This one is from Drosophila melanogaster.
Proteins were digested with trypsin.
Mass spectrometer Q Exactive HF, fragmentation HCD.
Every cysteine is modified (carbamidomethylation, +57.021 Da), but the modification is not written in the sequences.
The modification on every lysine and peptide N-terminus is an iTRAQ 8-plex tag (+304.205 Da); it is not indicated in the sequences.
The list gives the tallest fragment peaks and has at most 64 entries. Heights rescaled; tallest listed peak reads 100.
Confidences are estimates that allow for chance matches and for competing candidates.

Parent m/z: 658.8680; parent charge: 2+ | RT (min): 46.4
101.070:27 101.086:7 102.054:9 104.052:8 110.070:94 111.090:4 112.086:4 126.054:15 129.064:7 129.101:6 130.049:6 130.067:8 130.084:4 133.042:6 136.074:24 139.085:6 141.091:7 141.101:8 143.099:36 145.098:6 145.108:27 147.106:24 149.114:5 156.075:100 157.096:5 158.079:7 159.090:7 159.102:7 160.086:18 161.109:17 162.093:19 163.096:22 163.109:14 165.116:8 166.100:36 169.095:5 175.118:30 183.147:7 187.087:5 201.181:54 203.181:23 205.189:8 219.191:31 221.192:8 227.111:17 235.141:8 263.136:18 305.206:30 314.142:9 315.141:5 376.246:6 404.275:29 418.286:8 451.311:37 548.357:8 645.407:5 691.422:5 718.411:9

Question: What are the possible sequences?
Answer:
1. VWQVSVSAH | probable

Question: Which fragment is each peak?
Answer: y(1) 156.075, y(2) 227.111, y(3) 314.142, b(1) 404.275, b(3) 718.411, Q immonium 101.070, H immonium 110.070, W immonium 159.090